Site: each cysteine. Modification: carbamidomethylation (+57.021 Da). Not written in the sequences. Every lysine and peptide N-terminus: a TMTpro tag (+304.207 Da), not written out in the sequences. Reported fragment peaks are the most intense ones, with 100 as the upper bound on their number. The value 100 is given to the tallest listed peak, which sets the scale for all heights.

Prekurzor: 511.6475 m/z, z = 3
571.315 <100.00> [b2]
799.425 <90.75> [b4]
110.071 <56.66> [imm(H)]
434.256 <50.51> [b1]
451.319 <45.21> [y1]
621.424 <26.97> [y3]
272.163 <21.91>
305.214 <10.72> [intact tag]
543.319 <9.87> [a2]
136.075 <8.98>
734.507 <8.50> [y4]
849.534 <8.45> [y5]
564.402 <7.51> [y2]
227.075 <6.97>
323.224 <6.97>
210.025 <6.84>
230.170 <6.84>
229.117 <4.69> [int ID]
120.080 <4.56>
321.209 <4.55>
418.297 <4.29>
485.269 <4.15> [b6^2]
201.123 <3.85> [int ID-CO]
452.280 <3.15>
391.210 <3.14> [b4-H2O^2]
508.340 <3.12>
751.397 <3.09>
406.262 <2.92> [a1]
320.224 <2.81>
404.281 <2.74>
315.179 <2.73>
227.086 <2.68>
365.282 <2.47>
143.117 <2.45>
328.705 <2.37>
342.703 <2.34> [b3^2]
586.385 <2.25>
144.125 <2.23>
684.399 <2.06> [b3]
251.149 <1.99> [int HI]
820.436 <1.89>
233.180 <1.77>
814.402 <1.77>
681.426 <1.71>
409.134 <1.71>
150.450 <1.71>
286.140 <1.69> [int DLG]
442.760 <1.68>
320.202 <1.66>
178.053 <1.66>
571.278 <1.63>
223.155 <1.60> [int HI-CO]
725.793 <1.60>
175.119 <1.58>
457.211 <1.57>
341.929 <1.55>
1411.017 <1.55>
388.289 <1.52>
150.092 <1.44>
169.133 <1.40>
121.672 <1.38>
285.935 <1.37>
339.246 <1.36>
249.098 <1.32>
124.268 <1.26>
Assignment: EHIDLGIK
Probability correct: 99%
PTMs: only the fixed ones
Theoretical neutral mass: 1531.9219 Da
Precursor mass error: -0.8 ppm
Intensity explained: 76%
From protein: Large ribosomal subunit protein uL5 (Rpl11, P62914)
Protein positions: 111-118
Residues whose order the peaks leave open: none

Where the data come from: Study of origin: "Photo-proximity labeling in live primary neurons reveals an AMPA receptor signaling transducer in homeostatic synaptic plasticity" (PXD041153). Material from Rattus norvegicus was analysed. Conditions of this sample: material: primary neurons. Proteins were subjected to digestion with trypsin. The instrument in this experiment was Orbitrap Exploris 480. The software merged each recognised isotope cluster into one peak at charge 1.